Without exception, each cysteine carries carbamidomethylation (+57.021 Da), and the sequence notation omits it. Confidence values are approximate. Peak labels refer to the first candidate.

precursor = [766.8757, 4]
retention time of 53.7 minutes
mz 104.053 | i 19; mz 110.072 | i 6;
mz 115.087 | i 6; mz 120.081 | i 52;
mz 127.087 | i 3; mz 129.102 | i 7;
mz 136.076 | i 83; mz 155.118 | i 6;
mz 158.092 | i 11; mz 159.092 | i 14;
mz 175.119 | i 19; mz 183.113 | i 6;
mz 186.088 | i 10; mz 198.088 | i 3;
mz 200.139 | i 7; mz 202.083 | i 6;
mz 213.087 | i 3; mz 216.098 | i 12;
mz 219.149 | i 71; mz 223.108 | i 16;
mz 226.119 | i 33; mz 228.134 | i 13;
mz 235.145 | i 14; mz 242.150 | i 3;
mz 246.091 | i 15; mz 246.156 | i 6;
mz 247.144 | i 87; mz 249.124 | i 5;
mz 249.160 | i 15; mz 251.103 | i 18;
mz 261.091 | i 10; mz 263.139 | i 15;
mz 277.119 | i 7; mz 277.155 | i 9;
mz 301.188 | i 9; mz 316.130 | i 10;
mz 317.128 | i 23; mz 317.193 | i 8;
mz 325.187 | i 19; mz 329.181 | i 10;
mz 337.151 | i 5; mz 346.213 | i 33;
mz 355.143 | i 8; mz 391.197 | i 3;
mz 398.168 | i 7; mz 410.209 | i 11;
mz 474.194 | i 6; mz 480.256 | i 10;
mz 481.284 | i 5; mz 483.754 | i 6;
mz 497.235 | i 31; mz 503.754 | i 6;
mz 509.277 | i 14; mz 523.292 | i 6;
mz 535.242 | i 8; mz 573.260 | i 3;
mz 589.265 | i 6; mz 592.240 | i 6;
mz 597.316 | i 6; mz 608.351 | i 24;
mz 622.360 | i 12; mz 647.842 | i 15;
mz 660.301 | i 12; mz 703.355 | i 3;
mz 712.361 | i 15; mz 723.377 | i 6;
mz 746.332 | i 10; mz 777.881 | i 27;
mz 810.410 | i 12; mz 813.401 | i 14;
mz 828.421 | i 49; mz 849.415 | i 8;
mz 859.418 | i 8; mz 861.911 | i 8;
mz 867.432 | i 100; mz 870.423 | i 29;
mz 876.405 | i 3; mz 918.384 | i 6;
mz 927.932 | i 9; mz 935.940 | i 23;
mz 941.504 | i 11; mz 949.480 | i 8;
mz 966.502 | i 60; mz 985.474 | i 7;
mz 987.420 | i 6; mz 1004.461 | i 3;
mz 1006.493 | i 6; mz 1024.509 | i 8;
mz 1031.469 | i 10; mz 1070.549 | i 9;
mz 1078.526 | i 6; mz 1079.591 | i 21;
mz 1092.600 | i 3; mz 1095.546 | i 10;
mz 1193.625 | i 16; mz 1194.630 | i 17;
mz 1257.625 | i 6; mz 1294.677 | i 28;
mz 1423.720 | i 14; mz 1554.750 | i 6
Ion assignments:
  104.053 Imm-M
  120.081 Imm-F
  136.076 Imm-Y
  158.092 y1-NH3
  175.119 y1
  186.088 internal NA
  198.088 internal TN-H2O
  200.139 internal IN-CO
  202.083 internal NS
  216.098 internal TN
  219.149 a2
  228.134 internal IN
  235.145 internal VY-CO
  246.091 internal MN
  246.156 y2
  247.144 b2
  249.160 internal YI-CO
  261.091 internal ME
  263.139 internal VY
  277.155 internal YI
  317.128 internal MNA
  317.193 y3
  329.181 internal TNL
  346.213 b3
  391.197 internal YIN
  410.209 internal FVY
  480.256 y4
  481.284 a4
  483.754 y9++
  509.277 b4
  523.292 internal FVYI
  597.316 y11++
  608.351 y5
  622.360 b5
  647.842 y12++
  703.355 y13-H2O++
  712.361 y13++
  723.377 y6
  777.881 y14++
  810.410 y7
  813.401 y15++
  849.415 y8-H2O
  861.911 y16-NH3++
  867.432 y8
  870.423 y16++
  935.940 y17++
  949.480 b9-H2O
  966.502 y9
  985.474 y18++
  1006.493 b10-H2O
  1024.509 b10
  1078.526 b11-NH3
  1079.591 y10
  1095.546 b11
  1193.625 y11
  1194.630 y11 M+1
  1294.677 y12
  1423.720 y13
  1554.750 y14
Matches: {"VFVYINSGSGAVMNAMETNLVGSDKYAAR": 0.99}
Modified residues: none
Elemental formula: C133H210N36O43S2
Precursor error: -1.9 ppm
Bonds covered: 23 of 28
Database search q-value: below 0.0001
Observed mass: 3063.474 Da
Order taken from the database: V1-F2, N6-G10

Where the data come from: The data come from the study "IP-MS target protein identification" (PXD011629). Conditions of this sample: material: SDS-PAGE gel band of immunoprecipitate; treatment: immunoprecipitation with monoclonal antibody; extract: antibody pull-down, in-gel digest. Proteins were proteolysed with trypsin. MS2 fragmentation method: HCD.